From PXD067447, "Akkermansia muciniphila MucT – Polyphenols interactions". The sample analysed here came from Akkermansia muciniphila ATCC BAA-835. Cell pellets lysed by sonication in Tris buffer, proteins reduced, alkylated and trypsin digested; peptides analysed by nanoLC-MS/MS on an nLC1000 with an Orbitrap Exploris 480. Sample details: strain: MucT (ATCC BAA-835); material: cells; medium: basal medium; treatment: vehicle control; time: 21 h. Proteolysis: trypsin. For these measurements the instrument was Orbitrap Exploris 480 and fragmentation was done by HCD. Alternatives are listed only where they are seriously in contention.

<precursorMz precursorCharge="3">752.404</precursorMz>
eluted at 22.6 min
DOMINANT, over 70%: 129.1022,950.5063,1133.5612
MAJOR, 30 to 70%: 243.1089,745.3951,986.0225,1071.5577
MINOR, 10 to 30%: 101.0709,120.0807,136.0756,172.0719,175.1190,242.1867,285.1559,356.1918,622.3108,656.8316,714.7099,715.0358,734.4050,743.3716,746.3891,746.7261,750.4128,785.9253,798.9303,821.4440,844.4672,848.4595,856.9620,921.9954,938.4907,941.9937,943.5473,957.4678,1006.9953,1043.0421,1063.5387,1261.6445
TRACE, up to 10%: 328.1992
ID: LGNAGFVERAPAEVVNQEKAR [99%]
Molecular formula: C97H159N31O31
Backbone bonds with an ion: 12 of 20
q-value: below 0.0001
Measured neutral mass: 2254.190 Da
Order taken from the database: R9-E13, N16-A20
Fragment matches:
mz,ion
101.0709,immonium Q
120.0807,immonium F
172.0719,int. GN
175.1190,y(1)
243.1089,int. NQ
285.1559,b(3)
328.1992,a(4)
356.1918,b(4)
656.8316,b(13) 2+
714.7099,y(20) 3+
734.4050,y(13) 2+
745.3951,y(6)
746.7261,p-NH3 3+
798.9303,y(14) 2+
844.4672,y(7)
848.4595,y(15) 2+
921.9954,y(16) 2+
941.9937,y(17)-NH3 2+
950.5063,y(17) 2+
986.0225,y(18) 2+
1043.0421,y(19) 2+
1071.5577,y(20) 2+